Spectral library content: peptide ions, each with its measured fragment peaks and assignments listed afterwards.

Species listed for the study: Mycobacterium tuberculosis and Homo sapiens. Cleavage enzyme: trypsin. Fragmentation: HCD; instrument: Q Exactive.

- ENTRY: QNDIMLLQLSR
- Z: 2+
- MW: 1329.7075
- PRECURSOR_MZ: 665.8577
m/e | Intensity | label
101.07 | 27 | a1
102.05 | 20 | 
103.05 | 8 | 
110.07 | 48 | 
112.09 | 7 | imm R-NH3
120.08 | 100 | 
125.91 | 7 | 
129.10 | 89 | 
130.06 | 21 | 
130.09 | 21 | 
131.12 | 25 | 
132.08 | 8 | 
136.08 | 58 | 
141.10 | 17 | 
143.12 | 23 | 
147.11 | 24 | 
158.09 | 6 | y1-NH3
159.09 | 32 | 
169.10 | 9 | 
171.11 | 15 | 
173.13 | 9 | 
175.12 | 51 | y1
183.11 | 7 | 
183.15 | 6 | 
187.14 | 7 | 
201.12 | 25 | 
205.10 | 7 | 
210.15 | 9 | 
217.08 | 8 | 
217.14 | 7 | 
221.13 | 6 | 
225.10 | 6 | b2-H2O
225.12 | 13 | 
226.08 | 16 | b2-NH3
226.12 | 13 | 
227.17 | 7 | 
228.13 | 8 | 
242.15 | 41 | 
245.13 | 6 | 
261.16 | 9 | 
272.17 | 7 | 
276.13 | 6 | 
297.13 | 9 | 
337.21 | 7 | 
340.12 | 14 | b3-H2O
341.11 | 20 | b3-NH3
426.20 | 14 | 
489.24 | 7 | 
503.29 | 8 | y4
616.37 | 25 | y5
656.85 | 15 | prec-H2O++
657.35 | 16 | prec-H2O++ iso1
673.35 | 18 | 
729.46 | 26 | y6
788.38 | 18 | 
789.40 | 14 | 
808.87 | 8 | 
860.50 | 34 | y7
907.46 | 7 | 
974.44 | 6 | 
975.47 | 23 | 
1087.55 | 7 | 
1088.56 | 29 | 
1089.61 | 9 | 
$$$$
Chance of being right: 0.99